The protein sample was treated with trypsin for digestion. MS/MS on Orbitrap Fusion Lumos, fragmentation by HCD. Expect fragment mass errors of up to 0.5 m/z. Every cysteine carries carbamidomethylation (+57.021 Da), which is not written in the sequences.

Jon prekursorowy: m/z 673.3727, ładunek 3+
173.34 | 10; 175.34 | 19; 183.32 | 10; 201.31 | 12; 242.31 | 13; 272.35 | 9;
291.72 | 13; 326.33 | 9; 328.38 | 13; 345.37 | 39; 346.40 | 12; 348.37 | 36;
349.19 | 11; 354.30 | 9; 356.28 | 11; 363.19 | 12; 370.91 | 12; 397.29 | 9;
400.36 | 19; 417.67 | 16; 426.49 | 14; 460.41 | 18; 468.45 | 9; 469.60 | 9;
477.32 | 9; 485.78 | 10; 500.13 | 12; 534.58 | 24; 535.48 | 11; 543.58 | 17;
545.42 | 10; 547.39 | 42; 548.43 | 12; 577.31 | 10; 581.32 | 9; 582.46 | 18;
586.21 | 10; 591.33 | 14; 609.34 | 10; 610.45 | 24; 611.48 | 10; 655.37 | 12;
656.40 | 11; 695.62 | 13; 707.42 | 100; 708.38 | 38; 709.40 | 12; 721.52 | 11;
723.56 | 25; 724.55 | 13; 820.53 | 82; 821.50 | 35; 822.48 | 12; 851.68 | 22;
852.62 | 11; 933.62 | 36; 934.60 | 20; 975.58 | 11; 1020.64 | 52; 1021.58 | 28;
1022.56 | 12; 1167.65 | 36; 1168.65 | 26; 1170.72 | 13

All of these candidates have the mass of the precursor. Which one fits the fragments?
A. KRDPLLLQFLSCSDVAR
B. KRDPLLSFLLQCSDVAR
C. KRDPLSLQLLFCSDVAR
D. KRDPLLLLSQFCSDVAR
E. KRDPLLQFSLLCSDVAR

E

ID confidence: 0.99
Ions assigned:
y1+ 175.34
y3+ 345.37
y3++ 173.34
y4+ 460.41
y5+ 547.39
y6+ 707.42
y6++ 354.30
y7+ 820.53
y8+ 933.62
y9+ 1020.64
y10+ 1167.65
b3+ 400.36
b5+ 610.45
b6+ 723.56
b7+ 851.68
b7++ 426.49
b8++ 500.13
b9++ 543.58
b9-H2O++ 534.58
a5+ 582.46
a6+ 695.62
y5+ 13C 548.43
b5+ 13C 611.48
y6+ 13C 708.38
b6+ 13C 724.55
y7+ 13C 821.50
b7+ 13C 852.62
y8+ 13C 934.60
y9+ 13C 1021.58
y10+ 13C 1168.65